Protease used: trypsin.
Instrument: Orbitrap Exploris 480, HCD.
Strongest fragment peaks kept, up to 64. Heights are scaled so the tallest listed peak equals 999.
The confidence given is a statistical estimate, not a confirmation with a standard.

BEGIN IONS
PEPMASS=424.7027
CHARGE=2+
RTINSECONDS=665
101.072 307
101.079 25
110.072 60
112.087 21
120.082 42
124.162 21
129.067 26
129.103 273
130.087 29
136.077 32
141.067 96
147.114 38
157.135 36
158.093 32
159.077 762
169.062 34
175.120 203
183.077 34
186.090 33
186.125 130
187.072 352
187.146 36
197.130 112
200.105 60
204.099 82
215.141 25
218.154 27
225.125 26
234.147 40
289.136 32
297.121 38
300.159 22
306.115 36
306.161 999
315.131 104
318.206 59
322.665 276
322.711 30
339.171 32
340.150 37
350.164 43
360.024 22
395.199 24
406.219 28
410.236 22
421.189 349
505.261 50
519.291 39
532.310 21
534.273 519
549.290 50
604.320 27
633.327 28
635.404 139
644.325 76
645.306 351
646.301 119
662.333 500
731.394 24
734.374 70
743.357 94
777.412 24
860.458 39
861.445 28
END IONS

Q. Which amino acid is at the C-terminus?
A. R, arginine.

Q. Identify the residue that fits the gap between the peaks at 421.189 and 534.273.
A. Subtraction gives 113.084, which matches the residue mass of leucine or isoleucine (L/I) (113.084).

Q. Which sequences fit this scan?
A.
1. DAQLDMR [99%]

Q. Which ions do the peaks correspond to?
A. 101.07 (Imm-Q) | 112.09 (Imm-R-17) | 158.09 (y1-17) | 159.08 (a2) | 169.06 (b2-18) | 175.12 (y1) | 187.07 (b2) | 200.11 (internal AQ) | 289.14 (y2-17) | 297.12 (b3-18) | 306.16 (y2) | 315.13 (b3) | 322.67 (y5-18^2) | 421.19 (y3) | 534.27 (y4) | 644.33 (y5-18) | 645.31 (y5-17) | 662.33 (y5)

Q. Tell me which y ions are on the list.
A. y1, y2, y3, y4 and y5.

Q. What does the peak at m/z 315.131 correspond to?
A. m/z 315.131 corresponds to b3, i.e. the first 3 residues (DAQ), charge 1+.

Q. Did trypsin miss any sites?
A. Count: 0.

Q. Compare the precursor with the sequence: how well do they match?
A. From the calculated m/z, 424.7002, an error of +5.9 ppm follows.